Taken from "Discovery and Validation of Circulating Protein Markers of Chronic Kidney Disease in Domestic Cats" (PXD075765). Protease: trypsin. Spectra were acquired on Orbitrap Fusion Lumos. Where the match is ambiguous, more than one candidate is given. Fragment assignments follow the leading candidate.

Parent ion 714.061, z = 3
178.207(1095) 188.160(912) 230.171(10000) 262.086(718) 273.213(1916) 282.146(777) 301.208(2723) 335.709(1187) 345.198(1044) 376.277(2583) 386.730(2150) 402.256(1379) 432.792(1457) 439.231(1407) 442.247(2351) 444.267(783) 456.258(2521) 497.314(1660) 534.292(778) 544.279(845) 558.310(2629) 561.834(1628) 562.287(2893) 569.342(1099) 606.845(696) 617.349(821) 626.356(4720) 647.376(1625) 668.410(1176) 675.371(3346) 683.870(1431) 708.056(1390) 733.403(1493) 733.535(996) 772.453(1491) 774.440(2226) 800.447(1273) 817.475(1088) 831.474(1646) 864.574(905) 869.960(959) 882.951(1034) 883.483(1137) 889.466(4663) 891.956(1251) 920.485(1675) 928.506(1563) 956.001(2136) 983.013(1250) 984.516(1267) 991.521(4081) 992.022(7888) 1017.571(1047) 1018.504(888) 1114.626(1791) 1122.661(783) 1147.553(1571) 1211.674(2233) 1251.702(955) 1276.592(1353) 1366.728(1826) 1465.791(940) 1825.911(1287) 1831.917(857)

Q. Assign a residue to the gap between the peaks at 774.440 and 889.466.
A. The residue mass of aspartate (D) is 115.027, which matches the gap of 115.026.

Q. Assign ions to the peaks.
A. 376.277 y1 +K[+229.1629], 733.535 y2 +K[+229.1629], 864.574 y3 +M, 432.792 y3^2, 497.314 y4^2 +E, 1122.661 y5 +E, 561.834 y5^2, 1251.702 y6 +E, 626.356 y6^2, 1366.728 y7 +D, 683.870 y7^2, 1465.791 y8 +V, 733.403 y8^2, 869.960 y10^2 +C[+57.0215]L, 920.485 y11^2 +T, 301.208 b1 +[+229.1629]-A, 402.256 b2 +T, 562.287 b3 +C[+57.0215], 675.371 b4 +L, 774.440 b5 +V, 889.466 b6 +D, 1018.504 b7 +E, 1147.553 b8 +E, 1276.592 b9 +E, 882.951 b11^2 +MK[+229.1629], 617.349 y6-H2O^2, 544.279 b3-H2O, 273.213 a1, 534.292 a3, 647.376 a4, 708.056 precursor-H2O^3, 262.086 int. TC[+57.0215], 230.171 whole tag

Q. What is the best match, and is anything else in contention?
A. [+229.1629]-ATC[+57.0215]LVDEEEMK[+229.1629]K[+229.1629]
Confidence in the match: confident
Other contenders: none in contention

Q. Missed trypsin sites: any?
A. Count: 1. Location: after K11.

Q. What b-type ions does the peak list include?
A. b1, b2, b3, b4, b5, b6, b7, b8, b9 and b11.

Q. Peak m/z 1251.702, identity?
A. The signal at m/z 1251.702 is annotated y6: the last 6 residues (EEEMKK), charge 1+.

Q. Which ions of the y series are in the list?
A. y1, y2, y3, y4, y5, y6, y7, y8, y10 and y11.